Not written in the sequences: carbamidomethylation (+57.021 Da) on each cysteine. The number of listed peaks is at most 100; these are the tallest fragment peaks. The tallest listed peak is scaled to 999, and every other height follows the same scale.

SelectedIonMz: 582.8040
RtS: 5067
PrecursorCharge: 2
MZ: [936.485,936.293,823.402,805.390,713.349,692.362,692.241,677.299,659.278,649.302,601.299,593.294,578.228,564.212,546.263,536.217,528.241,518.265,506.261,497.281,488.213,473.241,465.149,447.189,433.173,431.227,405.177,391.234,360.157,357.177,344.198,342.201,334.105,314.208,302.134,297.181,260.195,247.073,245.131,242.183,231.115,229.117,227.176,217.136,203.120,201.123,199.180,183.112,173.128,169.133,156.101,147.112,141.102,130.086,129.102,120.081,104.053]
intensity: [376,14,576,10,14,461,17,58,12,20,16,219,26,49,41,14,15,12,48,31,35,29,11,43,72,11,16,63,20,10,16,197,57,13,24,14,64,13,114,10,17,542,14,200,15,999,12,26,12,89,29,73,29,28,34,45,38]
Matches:
#1 DIIMVSDMIK: very high
Modified residues: none
Molecular formula: C50H89N11O16S2
Error: +0.4 ppm
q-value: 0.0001
Organism: Marchantia polymorpha
Observed mass: 1163.593 Da
Annotation:
- 104.053: Imm-M
- 129.102: y1-H2O+
- 130.086: y1-NH3+
- 147.112: y1+
- 199.180: internal-II-CO
- 201.123: a2+
- 203.120: internal-MV-CO
- 217.136: internal-IM-CO
- 227.176: internal-II
- 229.117: b2+
- 231.115: internal-MV
- 242.183: y2-H2O+
- 245.131: internal-IM
- 247.073: internal-DM
- 260.195: y2+
- 302.134: internal-VSD
- 314.208: a3+
- 334.105: internal-SDM
- 342.201: b3+
- 344.198: internal-IMV
- 360.157: internal-DMI
- 391.234: y3+
- 431.227: internal-IMVS
- 433.173: internal-MVSD
- 447.189: internal-SDMI
- 473.241: b4+
- 506.261: y4+
- 593.294: y5+
- 692.362: y6+
- 805.390: y7-H2O+
- 823.402: y7+
- 936.485: y8+

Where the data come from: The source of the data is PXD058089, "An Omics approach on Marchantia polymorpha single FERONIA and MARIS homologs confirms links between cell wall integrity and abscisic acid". The sample was prepared from Marchantia polymorpha. Recorded for this sample: run type: fraction series; material: thallus with rhizoids; pooled conditions: Tak-1, Tak-2, Mpfer-1, Mpmri-1; extract: strong cation exchange fractionation; fraction: SCX fraction 6. The peptides come from proteins digested with trypsin. Acquired on Q Exactive Plus with HCD.